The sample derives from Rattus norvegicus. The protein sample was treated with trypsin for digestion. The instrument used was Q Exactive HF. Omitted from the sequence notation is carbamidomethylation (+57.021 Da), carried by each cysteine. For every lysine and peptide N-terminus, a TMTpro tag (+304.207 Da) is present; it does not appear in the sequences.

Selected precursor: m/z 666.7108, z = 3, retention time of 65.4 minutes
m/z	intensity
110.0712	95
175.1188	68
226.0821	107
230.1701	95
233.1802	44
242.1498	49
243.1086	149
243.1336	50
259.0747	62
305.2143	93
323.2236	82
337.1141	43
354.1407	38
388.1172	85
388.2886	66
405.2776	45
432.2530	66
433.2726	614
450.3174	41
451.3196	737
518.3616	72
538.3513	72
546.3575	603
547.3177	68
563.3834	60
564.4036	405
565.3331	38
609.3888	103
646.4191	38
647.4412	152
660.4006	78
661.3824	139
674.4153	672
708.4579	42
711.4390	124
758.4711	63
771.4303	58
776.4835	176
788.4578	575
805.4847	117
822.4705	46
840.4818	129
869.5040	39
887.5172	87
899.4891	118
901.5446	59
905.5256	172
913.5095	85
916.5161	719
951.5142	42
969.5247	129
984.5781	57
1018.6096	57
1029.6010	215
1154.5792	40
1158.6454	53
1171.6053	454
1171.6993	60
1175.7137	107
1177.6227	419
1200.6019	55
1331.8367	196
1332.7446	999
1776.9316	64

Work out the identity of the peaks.
- IQ internal, 242.1498
- QN internal, 243.1086
- LE internal, 243.1336
- whole tag, 305.2143
- a1, 405.2776
- b1, 433.2726
- y1, 451.3196
- a2, 518.3616
- b2, 546.3575
- y2, 564.4036
- a3, 646.4191
- y3-CH4SO, 647.4412
- b3, 674.4153
- y3, 711.4390
- b4-NH3, 771.4303
- y4-CH4SO, 776.4835
- b4, 788.4578
- y4-H2O, 822.4705
- y4, 840.4818
- b5-NH3, 899.4891
- y5-CH4SO, 905.5256
- b5, 916.5161
- y5-H2O, 951.5142
- y5, 969.5247
- y6-CH4SO, 1018.6096
- b6, 1029.6010
- b7, 1158.6454

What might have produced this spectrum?
QIQNQLEEM(ox)LK, 99%